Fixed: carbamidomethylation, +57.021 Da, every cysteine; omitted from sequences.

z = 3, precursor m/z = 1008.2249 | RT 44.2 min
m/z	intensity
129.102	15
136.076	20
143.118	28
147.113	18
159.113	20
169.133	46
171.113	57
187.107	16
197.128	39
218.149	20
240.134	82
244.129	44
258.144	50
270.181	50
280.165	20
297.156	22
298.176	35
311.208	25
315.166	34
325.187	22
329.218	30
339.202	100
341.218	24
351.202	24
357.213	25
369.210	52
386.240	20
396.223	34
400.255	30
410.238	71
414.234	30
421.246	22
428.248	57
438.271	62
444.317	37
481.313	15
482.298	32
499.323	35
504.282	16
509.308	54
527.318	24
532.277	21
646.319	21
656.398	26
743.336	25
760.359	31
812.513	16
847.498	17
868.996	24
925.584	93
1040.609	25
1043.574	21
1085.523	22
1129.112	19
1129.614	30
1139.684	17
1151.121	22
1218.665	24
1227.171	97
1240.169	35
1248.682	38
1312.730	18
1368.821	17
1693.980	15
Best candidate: no confident match
Precursor neutral mass: 3021.653 Da

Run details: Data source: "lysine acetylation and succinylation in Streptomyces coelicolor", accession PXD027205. Sampled organism(s): Streptomyces coelicolor. Experimental condition: strain: M145; material: mycelium cells; medium: TSB with 50 mM glucose; time: log phase, 2 days. Digest: trypsin. Fragmentation was carried out by HCD, with Q Exactive HF-X as the instrument.